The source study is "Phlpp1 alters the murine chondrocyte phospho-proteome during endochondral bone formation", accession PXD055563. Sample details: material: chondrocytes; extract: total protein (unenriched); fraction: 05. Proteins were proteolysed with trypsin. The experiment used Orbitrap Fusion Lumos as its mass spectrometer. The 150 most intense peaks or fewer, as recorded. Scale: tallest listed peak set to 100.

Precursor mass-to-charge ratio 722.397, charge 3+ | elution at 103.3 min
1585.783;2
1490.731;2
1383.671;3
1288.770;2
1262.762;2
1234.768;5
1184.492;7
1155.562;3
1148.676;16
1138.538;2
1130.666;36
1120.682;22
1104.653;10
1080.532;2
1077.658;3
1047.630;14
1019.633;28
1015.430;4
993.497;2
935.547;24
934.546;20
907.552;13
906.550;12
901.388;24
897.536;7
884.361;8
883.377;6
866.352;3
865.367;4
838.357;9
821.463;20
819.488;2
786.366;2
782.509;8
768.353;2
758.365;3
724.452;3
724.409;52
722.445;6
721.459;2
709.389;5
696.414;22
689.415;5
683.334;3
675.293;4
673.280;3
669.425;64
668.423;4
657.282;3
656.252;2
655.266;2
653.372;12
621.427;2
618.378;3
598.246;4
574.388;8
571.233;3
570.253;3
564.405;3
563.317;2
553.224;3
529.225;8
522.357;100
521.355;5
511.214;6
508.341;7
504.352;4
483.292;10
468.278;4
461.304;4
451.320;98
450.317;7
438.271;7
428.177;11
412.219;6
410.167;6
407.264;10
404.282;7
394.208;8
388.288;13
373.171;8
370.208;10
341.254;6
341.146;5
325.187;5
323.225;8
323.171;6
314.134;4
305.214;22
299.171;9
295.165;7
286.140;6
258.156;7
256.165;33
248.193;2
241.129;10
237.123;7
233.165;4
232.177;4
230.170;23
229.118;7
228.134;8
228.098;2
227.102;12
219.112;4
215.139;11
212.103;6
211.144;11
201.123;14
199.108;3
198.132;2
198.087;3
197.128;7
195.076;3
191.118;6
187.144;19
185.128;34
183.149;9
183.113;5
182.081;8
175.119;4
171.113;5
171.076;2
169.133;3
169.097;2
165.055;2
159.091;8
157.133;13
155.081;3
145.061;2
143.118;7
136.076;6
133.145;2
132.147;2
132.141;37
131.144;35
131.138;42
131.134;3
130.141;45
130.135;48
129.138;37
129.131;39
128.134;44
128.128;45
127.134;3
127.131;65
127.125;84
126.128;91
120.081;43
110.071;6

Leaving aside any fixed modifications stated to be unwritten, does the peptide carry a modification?
Yes, it is modified: a TMTpro tag on K18.

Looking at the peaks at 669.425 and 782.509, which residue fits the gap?
The gap is 113.084, which matches leucine or isoleucine (L/I), residue mass 113.084.

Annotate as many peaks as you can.
immonium F 120.081
tag reporter 126.128
tag reporter 127.125
tag reporter 127.131
tag reporter 127.134
tag reporter 128.128
tag reporter 128.134
tag reporter 129.131
tag reporter 129.138
tag reporter 130.135
tag reporter 130.141
tag reporter 131.134
tag reporter 131.138
tag reporter 131.144
tag reporter 132.141
tag reporter 132.147
tag reporter 133.145
a2 157.133
b2 185.128
b3 256.165
internal GLD 286.140
internal ALN 299.171
tag ion 305.214
internal PES 314.134
internal LNP 325.187
internal NPE 341.146
internal AALN 370.208
internal SGLD 373.171
internal NPES 428.177
y1 451.320
b5 483.292
y2 522.357
internal PESNT 529.225
b6-NH3 563.317
y3 669.425
b7 709.389
y4 782.509
y5 897.536
b10-H2O 993.497
b11-H2O 1080.532
b12-NH3 1138.538
b12 1155.562
b14 1383.671

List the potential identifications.
1. LAALNPESNTSGLDIFAK(+304.21) - 99%

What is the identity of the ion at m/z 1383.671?
m/z 1383.671: b14, the first 14 residues (LAALNPESNTSGLD), charge 1+.